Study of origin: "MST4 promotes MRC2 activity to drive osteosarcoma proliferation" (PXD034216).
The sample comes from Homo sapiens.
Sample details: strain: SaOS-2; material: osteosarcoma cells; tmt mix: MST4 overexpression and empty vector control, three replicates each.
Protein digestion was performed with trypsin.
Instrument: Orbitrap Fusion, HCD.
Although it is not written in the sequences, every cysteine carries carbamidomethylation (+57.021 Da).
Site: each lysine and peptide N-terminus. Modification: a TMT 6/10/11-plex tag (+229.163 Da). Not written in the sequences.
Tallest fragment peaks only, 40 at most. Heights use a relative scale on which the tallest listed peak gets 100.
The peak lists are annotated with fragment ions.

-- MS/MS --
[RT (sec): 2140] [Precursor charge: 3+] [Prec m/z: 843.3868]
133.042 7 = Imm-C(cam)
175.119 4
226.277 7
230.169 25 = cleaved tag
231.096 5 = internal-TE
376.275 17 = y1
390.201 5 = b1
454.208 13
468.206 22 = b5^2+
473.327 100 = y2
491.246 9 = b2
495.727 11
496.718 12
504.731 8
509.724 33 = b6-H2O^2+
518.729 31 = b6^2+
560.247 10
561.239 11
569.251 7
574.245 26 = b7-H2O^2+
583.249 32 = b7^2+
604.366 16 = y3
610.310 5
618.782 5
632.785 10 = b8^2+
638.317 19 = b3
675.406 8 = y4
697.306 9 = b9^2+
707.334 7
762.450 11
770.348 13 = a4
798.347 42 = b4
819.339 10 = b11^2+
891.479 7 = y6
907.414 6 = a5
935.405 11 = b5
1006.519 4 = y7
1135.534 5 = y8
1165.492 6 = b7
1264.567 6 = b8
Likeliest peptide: CTFCHTEVEEDESAMPK
Confidence in the match: very high, 99%
Modifications: only the fixed ones
Formula: C100[13C]8H168N24[15N]2O37S3
Theoretical neutral mass: 2527.1435 Da
Bond coverage: 15 of 16
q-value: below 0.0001
Taxon: Homo sapiens
Observed mass: 2527.139 Da
Order not fixed by the main ion series: E12-S13